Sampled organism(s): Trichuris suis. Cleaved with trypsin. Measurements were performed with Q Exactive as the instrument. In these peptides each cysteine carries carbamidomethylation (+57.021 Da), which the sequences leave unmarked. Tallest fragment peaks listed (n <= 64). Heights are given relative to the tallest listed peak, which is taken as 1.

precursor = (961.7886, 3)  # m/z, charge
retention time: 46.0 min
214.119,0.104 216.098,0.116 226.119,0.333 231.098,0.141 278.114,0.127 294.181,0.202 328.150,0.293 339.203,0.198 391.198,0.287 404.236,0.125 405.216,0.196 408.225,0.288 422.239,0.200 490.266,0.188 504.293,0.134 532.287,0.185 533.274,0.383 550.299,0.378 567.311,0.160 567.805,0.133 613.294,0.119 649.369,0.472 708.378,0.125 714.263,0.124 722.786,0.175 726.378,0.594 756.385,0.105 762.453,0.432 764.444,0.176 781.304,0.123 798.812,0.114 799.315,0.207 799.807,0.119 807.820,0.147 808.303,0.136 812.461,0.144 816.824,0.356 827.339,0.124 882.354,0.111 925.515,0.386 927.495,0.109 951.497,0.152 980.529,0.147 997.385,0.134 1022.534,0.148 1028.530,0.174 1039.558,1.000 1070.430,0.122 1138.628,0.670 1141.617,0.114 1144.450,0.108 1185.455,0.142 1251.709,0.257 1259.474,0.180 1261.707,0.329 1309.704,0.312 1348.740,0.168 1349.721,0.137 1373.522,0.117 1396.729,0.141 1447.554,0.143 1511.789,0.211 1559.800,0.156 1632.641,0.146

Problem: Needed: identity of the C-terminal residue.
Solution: K, that is, lysine.

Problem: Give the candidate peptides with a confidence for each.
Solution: STN[+0.9840]GDTHLGGEDFDNALVNYLVQQFK
Posterior probability: 85%
Alternative assignments: nothing close

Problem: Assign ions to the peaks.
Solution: 214.119: int(VN), 278.114: int(NY), 294.181: y2+, 391.198: int(NYL), 405.216: y3-NH3+, 422.239: y3+, 490.266: int(LVNY), 532.287: y4-H2O+, 533.274: y4-NH3+, 550.299: y4+, 649.369: y5+, 714.263: b7+, 762.453: y6+, 781.304: b15++, 807.820: b16-H2O++, 808.303: b16-NH3++, 816.824: b16++, 925.515: y7+, 1022.534: y8-NH3+, 1039.558: y8+, 1070.430: b11+, 1138.628: y9+, 1185.455: b12+, 1251.709: y10+, 1447.554: b14+, 1632.641: b16+

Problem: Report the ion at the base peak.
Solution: The ion y8+ gives the peak at m/z 1039.558; it corresponds to the last 8 residues (NYLVQQFK), charge 1+.

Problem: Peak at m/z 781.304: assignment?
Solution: m/z 781.304 is labelled b15++, which refers to the first 15 residues (STNGDTHLGGEDFDN), charge 2+.

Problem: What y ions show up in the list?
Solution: y2, y3, y4, y5, y6, y7, y8, y9 and y10.

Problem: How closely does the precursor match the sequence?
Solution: Expected m/z 961.7859; deviation +2.8 ppm.